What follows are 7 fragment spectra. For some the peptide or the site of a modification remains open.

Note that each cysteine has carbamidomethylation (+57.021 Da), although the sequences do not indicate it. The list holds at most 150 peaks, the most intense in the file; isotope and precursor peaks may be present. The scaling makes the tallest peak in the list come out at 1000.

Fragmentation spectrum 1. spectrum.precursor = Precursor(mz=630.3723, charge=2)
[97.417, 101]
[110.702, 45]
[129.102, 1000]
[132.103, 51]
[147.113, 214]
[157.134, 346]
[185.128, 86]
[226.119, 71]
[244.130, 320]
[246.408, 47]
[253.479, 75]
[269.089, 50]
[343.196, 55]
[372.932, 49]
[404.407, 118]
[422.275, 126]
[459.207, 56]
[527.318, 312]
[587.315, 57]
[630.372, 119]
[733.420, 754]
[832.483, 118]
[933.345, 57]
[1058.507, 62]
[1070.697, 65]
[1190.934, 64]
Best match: ALDKVPVDFKK - 95%
Modified residues: none
Chemical formula: C59H98N14O16
Calculated monoisotopic mass: 1258.7285 Da
Protein's organism: Nitrososphaera viennensis
Identified fragments:
m/z 129.102: y1-H2O
m/z 733.420: y6
m/z 157.134: a2
m/z 244.130: internal-DK
m/z 527.318: b5
m/z 147.113: y1
m/z 422.275: y3
m/z 630.372: p^2
m/z 832.483: y7
m/z 185.128: b2
m/z 587.315: internal-PVDFK
m/z 343.196: internal-DKV

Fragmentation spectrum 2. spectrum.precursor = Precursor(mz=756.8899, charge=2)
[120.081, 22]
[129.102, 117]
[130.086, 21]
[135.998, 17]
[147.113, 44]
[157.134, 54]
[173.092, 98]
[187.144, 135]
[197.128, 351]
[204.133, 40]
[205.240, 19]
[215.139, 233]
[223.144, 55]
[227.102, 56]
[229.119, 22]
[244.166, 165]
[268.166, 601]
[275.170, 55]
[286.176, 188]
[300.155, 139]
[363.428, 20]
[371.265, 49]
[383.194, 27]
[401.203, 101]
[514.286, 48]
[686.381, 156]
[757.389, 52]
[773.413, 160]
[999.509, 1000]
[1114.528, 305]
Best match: unknown

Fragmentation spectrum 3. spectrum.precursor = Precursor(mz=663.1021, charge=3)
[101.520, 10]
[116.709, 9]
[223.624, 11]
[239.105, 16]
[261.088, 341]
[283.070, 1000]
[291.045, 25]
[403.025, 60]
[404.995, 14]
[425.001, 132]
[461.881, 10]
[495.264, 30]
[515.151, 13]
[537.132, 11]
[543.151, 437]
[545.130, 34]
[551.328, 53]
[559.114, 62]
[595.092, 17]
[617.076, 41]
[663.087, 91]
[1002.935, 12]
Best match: unassigned

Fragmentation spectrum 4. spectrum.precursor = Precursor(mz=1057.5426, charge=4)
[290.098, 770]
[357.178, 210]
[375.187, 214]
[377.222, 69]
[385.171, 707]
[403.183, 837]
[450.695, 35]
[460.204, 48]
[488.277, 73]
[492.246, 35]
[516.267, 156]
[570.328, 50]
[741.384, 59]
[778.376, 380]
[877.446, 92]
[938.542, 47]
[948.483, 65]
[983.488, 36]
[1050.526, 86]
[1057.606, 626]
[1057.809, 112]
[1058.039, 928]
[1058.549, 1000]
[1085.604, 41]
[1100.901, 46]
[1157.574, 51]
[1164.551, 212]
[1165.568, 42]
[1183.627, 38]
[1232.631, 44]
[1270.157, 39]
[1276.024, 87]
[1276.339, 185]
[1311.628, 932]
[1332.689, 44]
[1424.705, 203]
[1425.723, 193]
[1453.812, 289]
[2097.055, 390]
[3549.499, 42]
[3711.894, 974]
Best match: SDSLIGSVIGRPGTLPKDVEDVTVETHLFDTAVGTQDMVK - 90%
Modified residues: none
Chemical formula: C183H300N48O64S
Calculated monoisotopic mass: 4226.1417 Da
Protein's organism: Nitrososphaera viennensis
Identified fragments:
m/z 3711.894: y35
m/z 1311.628: y12
m/z 403.183: b4
m/z 290.098: b3
m/z 385.171: b4-H2O
m/z 1057.606: a11
m/z 778.376: y7
m/z 1453.812: b15
m/z 375.187: a4
m/z 1164.551: y11
m/z 1424.705: y13
m/z 516.267: b5
m/z 877.446: y8
m/z 377.222: y3
m/z 948.483: y9
m/z 741.384: b8-H2O
m/z 1085.604: b11
m/z 492.246: y4

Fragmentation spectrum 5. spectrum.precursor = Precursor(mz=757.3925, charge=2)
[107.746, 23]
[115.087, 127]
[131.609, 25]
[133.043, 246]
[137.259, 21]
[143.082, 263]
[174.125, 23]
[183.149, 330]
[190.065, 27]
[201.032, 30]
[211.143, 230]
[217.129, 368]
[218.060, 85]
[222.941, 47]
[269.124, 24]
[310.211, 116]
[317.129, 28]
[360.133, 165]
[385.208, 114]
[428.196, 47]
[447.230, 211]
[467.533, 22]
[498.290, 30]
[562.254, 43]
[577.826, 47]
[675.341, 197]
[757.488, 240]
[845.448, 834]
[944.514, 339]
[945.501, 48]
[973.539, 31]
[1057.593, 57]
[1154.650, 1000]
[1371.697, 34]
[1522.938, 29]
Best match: no reliable match

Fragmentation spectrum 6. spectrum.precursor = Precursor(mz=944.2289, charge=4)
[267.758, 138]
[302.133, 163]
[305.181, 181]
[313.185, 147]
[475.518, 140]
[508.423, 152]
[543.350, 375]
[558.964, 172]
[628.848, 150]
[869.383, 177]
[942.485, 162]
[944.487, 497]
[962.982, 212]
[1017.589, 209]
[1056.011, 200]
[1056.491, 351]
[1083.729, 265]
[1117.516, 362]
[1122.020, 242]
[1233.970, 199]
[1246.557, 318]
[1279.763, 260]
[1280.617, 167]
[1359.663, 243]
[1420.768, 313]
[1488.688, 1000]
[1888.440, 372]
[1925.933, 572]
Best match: VRTYSTVGLREDADMMVWMISDSIEKTQILASK - 60%
Identified fragments:
m/z 962.982: b17^2
m/z 1017.589: y9
m/z 1056.011: b18^2
m/z 305.181: y3

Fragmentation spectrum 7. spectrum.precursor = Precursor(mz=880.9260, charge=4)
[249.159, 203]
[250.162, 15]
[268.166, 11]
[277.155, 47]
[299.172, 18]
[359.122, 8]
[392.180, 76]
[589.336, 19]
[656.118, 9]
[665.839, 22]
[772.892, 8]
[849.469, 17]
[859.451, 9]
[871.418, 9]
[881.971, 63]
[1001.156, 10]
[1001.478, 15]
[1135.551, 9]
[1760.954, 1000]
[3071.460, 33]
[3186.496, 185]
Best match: no confident match

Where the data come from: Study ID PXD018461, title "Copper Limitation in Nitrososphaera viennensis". The sample material stems from Nitrososphaera viennensis EN76. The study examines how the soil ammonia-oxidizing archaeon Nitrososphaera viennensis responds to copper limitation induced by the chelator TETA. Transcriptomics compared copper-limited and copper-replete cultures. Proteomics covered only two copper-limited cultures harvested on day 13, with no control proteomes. Protein cleavage by trypsin. Mass spectrometer: Q Exactive Plus. These are deconvoluted peaks, so an ion of higher charge, the precursor included, can appear at its 1+ m/z.